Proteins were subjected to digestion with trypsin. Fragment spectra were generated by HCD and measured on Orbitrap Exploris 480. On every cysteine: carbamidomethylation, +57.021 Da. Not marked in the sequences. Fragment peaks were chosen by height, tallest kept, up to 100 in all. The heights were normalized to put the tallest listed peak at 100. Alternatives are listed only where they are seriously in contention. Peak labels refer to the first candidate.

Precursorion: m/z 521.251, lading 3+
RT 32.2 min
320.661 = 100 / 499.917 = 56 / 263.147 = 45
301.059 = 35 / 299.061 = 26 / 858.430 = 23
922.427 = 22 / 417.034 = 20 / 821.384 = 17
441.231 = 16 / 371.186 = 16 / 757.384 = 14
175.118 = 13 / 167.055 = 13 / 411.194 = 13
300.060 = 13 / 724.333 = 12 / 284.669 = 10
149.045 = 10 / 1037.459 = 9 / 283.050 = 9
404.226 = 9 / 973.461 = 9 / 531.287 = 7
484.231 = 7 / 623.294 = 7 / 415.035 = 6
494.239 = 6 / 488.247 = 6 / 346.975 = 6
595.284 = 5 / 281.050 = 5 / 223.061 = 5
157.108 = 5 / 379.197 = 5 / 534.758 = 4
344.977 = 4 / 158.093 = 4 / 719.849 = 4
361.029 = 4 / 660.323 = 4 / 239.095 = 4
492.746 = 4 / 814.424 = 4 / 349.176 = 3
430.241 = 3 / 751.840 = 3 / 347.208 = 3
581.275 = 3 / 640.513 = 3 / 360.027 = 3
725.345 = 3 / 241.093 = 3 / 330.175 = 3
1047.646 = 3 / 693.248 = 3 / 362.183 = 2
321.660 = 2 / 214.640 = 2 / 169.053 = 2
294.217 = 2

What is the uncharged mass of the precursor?
Using (m/z − 1.00728) × 3, the mass is 1560.731 Da.

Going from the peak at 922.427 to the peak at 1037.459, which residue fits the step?
Observed 115.032, residue mass 115.027, matched to aspartate (D).

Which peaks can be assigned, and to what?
[(175.118, "y1"), (347.208, "y3"), (494.239, "y4"), (595.284, "y5"), (724.333, "y6"), (821.384, "y7"), (411.194, "y7^2"), (922.427, "y8"), (1037.459, "y9"), (157.108, "b2^2"), (263.147, "b4^2"), (320.661, "b5^2"), (371.186, "b6^2"), (484.231, "b8^2"), (534.758, "b9^2"), (158.093, "y1-17"), (330.175, "y3-17"), (430.241, "y4-64"), (531.287, "y5-64"), (757.384, "y7-64"), (379.197, "y7-64^2"), (858.430, "y8-64"), (973.461, "y9-64"), (623.294, "b5-17"), (362.183, "b6-18^2"), (499.917, "prec-64^3")]

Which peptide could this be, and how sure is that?
#1 RRPDDTPETM(+15.99)TAR	99%

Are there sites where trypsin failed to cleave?
Yes: after R1 (1 in all).

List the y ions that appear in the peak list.
y1, y3, y4, y5, y6, y7, y8 and y9.

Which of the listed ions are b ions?
b2, b4, b5, b6, b8 and b9.

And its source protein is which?
Adenylate kinase (adk1, Q1MIC0, Rhizobium johnstonii), residues 160 to 172 (shared; other genes: 1).